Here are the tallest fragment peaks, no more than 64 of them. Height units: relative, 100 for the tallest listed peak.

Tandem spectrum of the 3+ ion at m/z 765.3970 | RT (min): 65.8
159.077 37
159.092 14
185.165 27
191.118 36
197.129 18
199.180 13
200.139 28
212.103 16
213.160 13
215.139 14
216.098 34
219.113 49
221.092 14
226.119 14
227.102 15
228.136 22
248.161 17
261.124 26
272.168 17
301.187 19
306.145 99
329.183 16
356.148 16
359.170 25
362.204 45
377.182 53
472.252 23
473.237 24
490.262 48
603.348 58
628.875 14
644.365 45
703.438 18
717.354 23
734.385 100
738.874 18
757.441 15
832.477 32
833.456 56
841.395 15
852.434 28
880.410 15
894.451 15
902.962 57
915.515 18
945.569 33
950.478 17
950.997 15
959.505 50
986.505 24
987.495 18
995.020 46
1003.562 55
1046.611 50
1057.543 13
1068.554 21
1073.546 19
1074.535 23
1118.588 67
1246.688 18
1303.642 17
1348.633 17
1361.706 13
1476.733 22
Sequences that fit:
#1 SAFALTNIDDKN(deam)GLVMLQNTK	99%
Elemental formula: C99H164N26O34S
Mass error: +2.9 ppm
Explained intensity: 73%
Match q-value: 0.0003
Observed mass: 2293.169 Da
Residues the ladder does not order: S1-A2, N7-I8
Annotated peaks:
159.077 37 b2
159.092 14 none
185.165 27 LV-CO internal
191.118 36 AF-CO internal
197.129 18 LT-H2O internal
199.180 13 none
200.139 28 NI-CO internal
212.103 16 none
213.160 13 LV internal
215.139 14 LT internal
216.098 34 TN internal
219.113 49 AF internal
221.092 14 none
226.119 14 none
227.102 15 none
228.136 22 NI internal
248.161 17 y2
261.124 26 none
272.168 17 none
301.187 19 none
306.145 99 b3
329.183 16 LTN internal
356.148 16 none
359.170 25 b4-H2O
362.204 45 y3
377.182 53 b4
472.252 23 b5-H2O
473.237 24 y4-NH3
490.262 48 b5
603.348 58 y5
628.875 14 none
644.365 45 none
703.438 18 none
717.354 23 y6-NH3
734.385 100 y6
738.874 18 y13²⁺
757.441 15 none
832.477 32 none
833.456 56 y7
841.395 15 none
852.434 28 y15²⁺
880.410 15 none
894.451 15 b17-NH3²⁺
902.962 57 b17²⁺
915.515 18 none
945.569 33 none
950.478 17 none
950.997 15 y17-NH3²⁺
959.505 50 y17²⁺
986.505 24 y18-NH3²⁺
987.495 18 none
995.020 46 y18²⁺
1003.562 55 y9
1046.611 50 none
1057.543 13 none
1068.554 21 y19²⁺
1073.546 19 none
1074.535 23 b20²⁺
1118.588 67 y10
1246.688 18 y11
1303.642 17 none
1348.633 17 b13
1361.706 13 y12
1476.733 22 y13

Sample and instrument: This one is from Maribacter sp. MAR_2009_72. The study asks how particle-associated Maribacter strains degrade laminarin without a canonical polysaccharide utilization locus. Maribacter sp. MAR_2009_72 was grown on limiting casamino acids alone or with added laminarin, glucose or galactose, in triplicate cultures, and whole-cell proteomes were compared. Sample conditions: strain: MAR_2009_72 (DSM 29384); material: cells; medium: HaHa_100V with 0.3 g/L casamino acids; treatment: galactose; dose: 2 g/L; time: harvest at OD600 0.25. Protease: trypsin. Measured on Q Exactive HF (HCD).